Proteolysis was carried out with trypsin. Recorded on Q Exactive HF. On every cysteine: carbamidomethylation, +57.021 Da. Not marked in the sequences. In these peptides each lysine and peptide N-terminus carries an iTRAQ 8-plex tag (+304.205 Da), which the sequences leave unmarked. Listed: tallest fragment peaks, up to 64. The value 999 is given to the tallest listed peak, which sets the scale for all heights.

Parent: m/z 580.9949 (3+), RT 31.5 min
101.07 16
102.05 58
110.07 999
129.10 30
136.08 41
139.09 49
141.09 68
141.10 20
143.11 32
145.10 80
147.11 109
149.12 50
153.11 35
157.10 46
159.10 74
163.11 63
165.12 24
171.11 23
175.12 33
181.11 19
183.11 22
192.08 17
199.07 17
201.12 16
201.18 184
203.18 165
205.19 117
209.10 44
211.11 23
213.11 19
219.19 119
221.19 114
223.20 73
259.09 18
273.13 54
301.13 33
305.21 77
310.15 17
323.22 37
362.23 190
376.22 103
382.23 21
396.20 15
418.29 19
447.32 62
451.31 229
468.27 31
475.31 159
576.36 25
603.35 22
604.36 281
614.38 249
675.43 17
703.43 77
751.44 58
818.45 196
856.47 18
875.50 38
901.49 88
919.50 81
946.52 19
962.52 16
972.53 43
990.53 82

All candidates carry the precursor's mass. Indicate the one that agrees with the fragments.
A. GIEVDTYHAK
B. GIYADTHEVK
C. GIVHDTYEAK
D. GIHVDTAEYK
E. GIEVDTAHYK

E. Number of matched b and y ions: 7 for A, 3 for B, 3 for C, 4 for D and 11 for E.

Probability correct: 99%
Peak assignments:
mz,ion
102.05,imm(E)
110.07,imm(H)
136.08,imm(Y)
273.13,internal HY-CO
301.13,internal HY
310.15,internal TAH
362.23,b_1
376.22,y_3++
447.32,a_2
451.31,y_1
475.31,b_2
576.36,a_3
604.36,b_3
614.38,y_2
675.43,a_4
703.43,b_4
751.44,y_3
818.45,b_5
901.49,b_6-H2O
919.50,b_6
972.53,b_7-H2O
990.53,b_7